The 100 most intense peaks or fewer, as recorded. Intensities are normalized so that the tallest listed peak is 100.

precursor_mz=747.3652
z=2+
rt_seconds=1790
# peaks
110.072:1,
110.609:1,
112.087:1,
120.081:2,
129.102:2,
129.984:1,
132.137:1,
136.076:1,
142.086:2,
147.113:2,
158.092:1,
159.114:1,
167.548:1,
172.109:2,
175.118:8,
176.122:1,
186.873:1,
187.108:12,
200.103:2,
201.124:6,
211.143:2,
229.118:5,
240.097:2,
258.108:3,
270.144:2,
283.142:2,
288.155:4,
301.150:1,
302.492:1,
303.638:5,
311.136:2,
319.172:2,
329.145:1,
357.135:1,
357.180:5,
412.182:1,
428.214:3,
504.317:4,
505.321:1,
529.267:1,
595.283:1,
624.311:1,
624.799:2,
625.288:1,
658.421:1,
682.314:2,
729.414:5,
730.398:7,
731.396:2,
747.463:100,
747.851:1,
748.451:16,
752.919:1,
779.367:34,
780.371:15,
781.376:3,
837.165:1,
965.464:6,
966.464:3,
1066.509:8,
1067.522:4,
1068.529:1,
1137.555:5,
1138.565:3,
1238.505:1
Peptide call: VEQATK(+58.01)PSFESGR [fair]
Measured neutral mass: 1492.716 Da
Marked peaks:
immonium R-17 112.087
immonium F 120.081
y1-17 158.092
int(QA-28) 172.109
y1 175.118
y1 iso1 176.122
int(QA) 200.103
a2 201.124
b2 229.118
int(EQ-18) 240.097
int(EQ) 258.108
int(TK(+58.01)-18) 270.144
int(QAT-18) 283.142
int(TK(+58.01)) 288.155
int(QAT) 301.150
int(EQA-18) 311.136
y3 319.172
int(EQA) 329.145
b3 357.180
b4 428.214
b5 529.267
y5 595.283
y11-18^2+ 624.311
y11-17^2+ 624.799
y6 682.314
y7 779.367
y7 iso1 780.371
y7 iso2 781.376
y8 965.464
y8 iso1 966.464
y9 1066.509
y10 1137.555
y10 iso1 1138.565

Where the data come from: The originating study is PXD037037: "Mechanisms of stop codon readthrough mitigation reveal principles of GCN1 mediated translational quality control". Species in the dataset: Caenorhabditis elegans and Homo sapiens. Protein cleavage by trypsin. Acquisition details: instrument Q Exactive HF, fragmentation HCD.